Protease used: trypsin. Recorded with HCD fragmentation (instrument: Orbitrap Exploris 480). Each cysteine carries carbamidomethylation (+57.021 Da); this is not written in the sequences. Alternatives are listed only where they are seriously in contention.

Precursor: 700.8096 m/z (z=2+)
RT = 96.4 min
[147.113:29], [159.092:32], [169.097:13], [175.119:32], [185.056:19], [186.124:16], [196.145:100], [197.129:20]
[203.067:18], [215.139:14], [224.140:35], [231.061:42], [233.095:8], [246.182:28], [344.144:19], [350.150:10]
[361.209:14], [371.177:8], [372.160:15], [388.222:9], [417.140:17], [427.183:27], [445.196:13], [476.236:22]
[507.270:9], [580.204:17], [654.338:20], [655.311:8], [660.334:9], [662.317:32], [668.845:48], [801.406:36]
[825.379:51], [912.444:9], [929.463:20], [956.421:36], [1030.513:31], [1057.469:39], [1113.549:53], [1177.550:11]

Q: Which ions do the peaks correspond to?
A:
- y1, 147.113
- y2, 246.182
- y3, 361.209
- y4, 476.236
- y5, 662.317
- y6, 825.379
- y7, 956.421
- y8, 1057.469
- b2, 231.061
- b3, 344.144
- b4, 445.196
- b4-H2O, 427.183
- a2, 203.067
- internal LT-H2O, 197.129
- internal LT, 215.139
- internal TM, 233.095
- internal YW, 350.150
- internal WDD, 417.140
- internal YWDD, 580.204
- imm. W, 159.092

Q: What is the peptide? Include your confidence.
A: DDLTMYWDDVK
Estimated probability: 0.99
Close rivals: none

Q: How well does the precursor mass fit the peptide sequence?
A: Compared with the calculated m/z (700.8056), the error amounts to +5.8 ppm.

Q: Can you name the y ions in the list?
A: y1, y2, y3, y4, y5, y6, y7 and y8.

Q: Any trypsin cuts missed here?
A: Zero.